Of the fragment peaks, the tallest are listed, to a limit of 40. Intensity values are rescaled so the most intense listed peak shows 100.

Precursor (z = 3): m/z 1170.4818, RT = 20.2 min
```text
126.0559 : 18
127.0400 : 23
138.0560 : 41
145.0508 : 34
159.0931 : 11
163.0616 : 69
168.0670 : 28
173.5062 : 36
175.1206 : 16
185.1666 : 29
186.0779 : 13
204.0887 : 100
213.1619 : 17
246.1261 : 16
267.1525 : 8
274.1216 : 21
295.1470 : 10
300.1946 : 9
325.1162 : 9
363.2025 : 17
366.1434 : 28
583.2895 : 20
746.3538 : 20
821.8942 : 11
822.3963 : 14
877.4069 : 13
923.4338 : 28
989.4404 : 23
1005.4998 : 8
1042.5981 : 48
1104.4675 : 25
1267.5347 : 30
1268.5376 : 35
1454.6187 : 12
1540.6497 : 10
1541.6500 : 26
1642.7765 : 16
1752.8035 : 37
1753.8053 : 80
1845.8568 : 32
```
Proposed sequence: unidentified
Observed mass: 3508.424 Da

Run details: In terms of species, the sample is from Saccharomyces cerevisiae. Experimental condition: method: nano C18 LC, Orbitrap Fusion DDA, label-free. Enzymatic digestion was performed using trypsin. Ions fragmented via HCD.